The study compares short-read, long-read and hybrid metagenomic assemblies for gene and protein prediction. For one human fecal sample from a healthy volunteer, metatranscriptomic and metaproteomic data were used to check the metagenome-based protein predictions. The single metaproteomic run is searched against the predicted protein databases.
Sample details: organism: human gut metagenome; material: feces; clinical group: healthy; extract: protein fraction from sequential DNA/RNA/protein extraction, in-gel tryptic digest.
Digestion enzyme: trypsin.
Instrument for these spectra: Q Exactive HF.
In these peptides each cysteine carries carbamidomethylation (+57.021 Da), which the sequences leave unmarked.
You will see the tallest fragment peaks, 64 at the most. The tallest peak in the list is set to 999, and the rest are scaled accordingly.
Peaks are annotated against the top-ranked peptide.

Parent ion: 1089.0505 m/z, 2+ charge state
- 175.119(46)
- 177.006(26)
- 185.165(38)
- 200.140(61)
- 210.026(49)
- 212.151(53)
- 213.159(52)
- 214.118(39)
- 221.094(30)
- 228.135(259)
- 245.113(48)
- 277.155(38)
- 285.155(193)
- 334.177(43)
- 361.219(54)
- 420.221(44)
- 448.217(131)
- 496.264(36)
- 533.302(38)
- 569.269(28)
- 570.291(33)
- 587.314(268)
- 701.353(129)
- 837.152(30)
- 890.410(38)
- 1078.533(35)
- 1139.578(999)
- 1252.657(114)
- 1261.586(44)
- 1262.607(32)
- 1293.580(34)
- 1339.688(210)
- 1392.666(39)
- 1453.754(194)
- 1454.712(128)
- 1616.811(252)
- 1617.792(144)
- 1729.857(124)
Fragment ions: 175.119 -> y1 +R, 361.219 -> y3 +SV, 587.314 -> y5 +PE, 701.353 -> y6 +N, 1139.578 -> y10, 570.291 -> y10^2, 1252.657 -> y11 +L, 1339.688 -> y12 +S, 1453.754 -> y13 +N, 1616.811 -> y14 +Y, 1729.857 -> y15 +L, 228.135 -> b2 +NL, 285.155 -> b3 +G, 448.217 -> b4 +Y, 200.140 -> a2, 420.221 -> a4, 277.155 -> internal-YL, 334.177 -> internal-LGY
Sequence: NLGYLYNSLPNNLNPESVR
Assignment confidence: near certain
Mods: none | Chemical formula: C96H149N27O31 | Calculated mass: 2176.0913 Da | Matched intensity: 77% | Cleavages seen: 12 of 18 | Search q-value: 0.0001 | Neutral mass: 2176.086 Da | Residues the ladder does not order: N1-L2, P10-L13, P15-E16, S17-V18